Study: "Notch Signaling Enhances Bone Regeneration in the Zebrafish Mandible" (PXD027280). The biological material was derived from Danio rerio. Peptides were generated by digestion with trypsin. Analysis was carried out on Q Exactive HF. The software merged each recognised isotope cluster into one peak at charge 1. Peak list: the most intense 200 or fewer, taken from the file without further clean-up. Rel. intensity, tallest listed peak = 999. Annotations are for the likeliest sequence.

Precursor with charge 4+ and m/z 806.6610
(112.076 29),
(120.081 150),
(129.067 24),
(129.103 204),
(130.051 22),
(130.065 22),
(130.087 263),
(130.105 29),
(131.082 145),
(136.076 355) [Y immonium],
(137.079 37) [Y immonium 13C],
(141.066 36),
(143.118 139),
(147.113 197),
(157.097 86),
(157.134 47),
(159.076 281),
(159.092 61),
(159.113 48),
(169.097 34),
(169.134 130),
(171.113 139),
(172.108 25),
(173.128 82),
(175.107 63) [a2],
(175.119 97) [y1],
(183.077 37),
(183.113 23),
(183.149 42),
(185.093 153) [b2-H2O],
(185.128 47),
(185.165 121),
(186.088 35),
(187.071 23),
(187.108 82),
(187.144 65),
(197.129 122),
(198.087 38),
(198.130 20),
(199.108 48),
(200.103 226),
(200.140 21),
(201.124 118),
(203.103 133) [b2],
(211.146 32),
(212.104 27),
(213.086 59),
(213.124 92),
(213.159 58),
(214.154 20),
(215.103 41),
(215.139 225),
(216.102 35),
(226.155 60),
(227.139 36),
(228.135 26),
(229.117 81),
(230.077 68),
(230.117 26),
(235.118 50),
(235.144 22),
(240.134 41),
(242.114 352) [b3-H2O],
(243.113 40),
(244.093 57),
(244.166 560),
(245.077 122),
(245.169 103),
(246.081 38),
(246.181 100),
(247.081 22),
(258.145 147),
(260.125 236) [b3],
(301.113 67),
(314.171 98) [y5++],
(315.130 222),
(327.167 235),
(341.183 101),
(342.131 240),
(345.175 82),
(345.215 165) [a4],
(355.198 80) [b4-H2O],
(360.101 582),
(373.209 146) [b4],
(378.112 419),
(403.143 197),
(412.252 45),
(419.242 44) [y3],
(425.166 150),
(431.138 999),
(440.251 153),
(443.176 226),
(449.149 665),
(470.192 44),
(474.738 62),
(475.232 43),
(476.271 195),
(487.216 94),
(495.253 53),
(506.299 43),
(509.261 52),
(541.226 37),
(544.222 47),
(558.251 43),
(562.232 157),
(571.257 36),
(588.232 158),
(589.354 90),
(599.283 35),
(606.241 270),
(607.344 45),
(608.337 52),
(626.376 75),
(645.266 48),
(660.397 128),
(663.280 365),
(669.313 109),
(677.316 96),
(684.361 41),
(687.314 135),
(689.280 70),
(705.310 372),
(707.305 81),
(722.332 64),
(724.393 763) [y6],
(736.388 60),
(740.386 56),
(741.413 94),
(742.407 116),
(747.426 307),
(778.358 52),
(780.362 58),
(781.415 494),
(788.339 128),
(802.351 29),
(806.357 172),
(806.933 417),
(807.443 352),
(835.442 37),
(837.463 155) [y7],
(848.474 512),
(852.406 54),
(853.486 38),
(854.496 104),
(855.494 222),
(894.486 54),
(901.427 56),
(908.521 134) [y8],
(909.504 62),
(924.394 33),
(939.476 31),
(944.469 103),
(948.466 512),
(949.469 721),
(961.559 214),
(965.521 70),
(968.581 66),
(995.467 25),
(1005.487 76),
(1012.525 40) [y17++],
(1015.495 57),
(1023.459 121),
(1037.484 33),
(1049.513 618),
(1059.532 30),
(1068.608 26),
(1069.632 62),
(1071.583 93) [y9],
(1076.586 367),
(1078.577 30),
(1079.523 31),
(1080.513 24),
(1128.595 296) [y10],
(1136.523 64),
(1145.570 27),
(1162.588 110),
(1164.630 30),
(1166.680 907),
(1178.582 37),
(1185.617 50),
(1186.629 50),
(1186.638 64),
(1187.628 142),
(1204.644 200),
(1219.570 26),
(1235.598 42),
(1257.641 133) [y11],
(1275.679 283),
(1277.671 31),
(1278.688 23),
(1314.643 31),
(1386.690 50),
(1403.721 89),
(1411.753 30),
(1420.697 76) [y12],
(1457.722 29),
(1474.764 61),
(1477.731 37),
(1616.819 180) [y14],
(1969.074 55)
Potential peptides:
1. TTGIVLDAGDGVTH[Carbamidomethyl]NVPVYEGYALPHAIMR: 0.25
2. TTGIVLD[Carbamidomethyl]AGDGVTHNVPVYEGYALPHAIMR: 0.05
3. TTGIVLDAGD[Carbamidomethyl]GVTHNVPVYEGYALPHAIMR: 0.05